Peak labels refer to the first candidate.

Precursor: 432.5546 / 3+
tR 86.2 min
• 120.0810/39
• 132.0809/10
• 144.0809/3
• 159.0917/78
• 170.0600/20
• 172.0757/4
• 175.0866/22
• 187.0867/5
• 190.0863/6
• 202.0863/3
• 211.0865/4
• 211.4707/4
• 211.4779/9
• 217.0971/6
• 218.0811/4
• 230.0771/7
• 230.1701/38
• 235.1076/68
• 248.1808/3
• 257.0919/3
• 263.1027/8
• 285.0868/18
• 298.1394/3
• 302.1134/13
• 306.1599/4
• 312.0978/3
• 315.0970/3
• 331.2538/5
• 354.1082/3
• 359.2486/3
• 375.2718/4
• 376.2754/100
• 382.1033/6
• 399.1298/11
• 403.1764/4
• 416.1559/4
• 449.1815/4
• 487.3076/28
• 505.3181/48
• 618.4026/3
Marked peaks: 376.2754 y1+, 505.3181 y2+, 618.4026 y3+, 263.1027 b2+, 449.1815 b3+, 359.2486 y1-NH3+, 487.3076 y2-H2O+, 235.1076 a2+, 230.0771 internal DN, 302.1134 internal WD, 416.1559 internal WDN, 120.0810 F immonium, 159.0917 W immonium, 230.1701 intact tag
Call: DFWDNLEK[+229.1629]
Estimated confidence: 0.98
Formula: C57[13C]4H87N12[15N]O18; Share of listed intensity explained: 72%; Bond coverage: 5 of 7; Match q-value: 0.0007; Species: Mus musculus; Neutral mass: 1294.642 Da

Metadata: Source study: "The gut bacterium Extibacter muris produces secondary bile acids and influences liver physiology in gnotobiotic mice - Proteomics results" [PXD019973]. Sample: Mus musculus. Conditions of this sample: material: liver. Peptides were generated by digestion with trypsin. Spectrometer: Q Exactive HF.